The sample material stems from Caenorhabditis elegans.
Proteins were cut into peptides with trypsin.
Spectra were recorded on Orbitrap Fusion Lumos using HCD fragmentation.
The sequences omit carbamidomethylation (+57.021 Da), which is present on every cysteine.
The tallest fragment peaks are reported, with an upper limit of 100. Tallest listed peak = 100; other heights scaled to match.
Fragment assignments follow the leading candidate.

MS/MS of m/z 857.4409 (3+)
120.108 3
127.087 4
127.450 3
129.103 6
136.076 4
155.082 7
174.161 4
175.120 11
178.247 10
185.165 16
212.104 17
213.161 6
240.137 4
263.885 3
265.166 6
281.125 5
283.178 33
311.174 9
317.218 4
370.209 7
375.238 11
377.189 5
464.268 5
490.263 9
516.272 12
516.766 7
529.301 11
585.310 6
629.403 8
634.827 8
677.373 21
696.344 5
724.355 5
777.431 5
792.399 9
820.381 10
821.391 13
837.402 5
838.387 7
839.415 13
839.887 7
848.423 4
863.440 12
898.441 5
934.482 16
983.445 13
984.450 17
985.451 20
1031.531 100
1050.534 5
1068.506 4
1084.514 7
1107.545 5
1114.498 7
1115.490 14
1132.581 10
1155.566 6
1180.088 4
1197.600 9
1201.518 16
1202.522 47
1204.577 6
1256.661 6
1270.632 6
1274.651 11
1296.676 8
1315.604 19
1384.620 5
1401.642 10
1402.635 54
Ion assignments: 175.12 y1 +R, 464.27 y4 +AAF, 677.37 y6 +NV, 792.40 y7 +D, 863.44 y8 +A, 934.48 y9 +A, 1031.53 y10 +P, 516.27 y10^2, 1132.58 y11 +T, 1274.65 y13 +AA, 1107.55 y21^2, 213.16 b2 +VI, 1050.53 b10, 1197.60 b11 +F, 1296.68 b12 +V, 1256.66 y13-18, 516.77 b10-18^2, 185.17 a2, 240.14 internal-PAA
Plausible peptides:
- VISGSQQHVNFVAATPAADNVAAFR (confidence 99%)
Error: -1.1 ppm
Backbone bonds with an ion: 13 of 24
Protein match: Cytochrome b-c1 complex subunit Rieske, mitochondrial (isp-1, O44512)
Neutral mass: 2569.301 Da
Order not shown by the fragments: V1-I2, S3-G4, S5-N10, N20-V21, A22-F24
Probably co-isolated: GPGVSLSMYNTDDSIR (2+, m/z 856.40): 155.08 b2, 212.10 b3, 311.17 b4, 375.24 y3, 490.26 y4, 820.38 y7, 983.45 y8, 1201.52 y10, 1401.64 y12